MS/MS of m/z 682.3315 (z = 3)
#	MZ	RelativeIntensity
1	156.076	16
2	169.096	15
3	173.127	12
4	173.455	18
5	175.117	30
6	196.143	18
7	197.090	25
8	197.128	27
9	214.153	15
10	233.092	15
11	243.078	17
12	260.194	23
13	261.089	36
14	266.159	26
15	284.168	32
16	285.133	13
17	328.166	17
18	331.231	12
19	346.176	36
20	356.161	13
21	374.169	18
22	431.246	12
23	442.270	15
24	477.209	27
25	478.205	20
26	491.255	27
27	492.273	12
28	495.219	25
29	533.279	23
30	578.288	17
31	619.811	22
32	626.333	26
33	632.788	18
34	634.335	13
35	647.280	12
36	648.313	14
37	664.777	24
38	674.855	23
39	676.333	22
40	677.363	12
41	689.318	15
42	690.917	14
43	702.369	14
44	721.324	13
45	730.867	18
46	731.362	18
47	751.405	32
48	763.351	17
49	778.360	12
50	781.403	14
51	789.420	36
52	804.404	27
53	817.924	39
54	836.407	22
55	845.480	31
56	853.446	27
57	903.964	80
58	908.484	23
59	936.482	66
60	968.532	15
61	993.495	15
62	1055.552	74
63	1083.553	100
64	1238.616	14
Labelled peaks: y(2) 260.19, y(3) 331.23, y(4) 491.26, y(8) 845.48, y(16)^2+ 836.41, y(18)^2+ 936.48, b(2) 261.09, b(3) 374.17, b(13)^2+ 664.78, b(14)^2+ 721.32, y(16)-64^2+ 804.40, b(2)-18 243.08, b(3)-18 356.16, a(2) 233.09, a(3) 346.18, prec-18^3+ 676.33
Match: [Acetyl]-MSIFGHSM[Oxidation]GGHGALIC[Carbamidomethyl]ALK, probability 80%
Neutral mass: 2043.973 Da

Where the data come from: The biological source of the sample is Mus musculus. Proteolysis: trypsin. MS2 spectra: HCD, acquired on Orbitrap Fusion.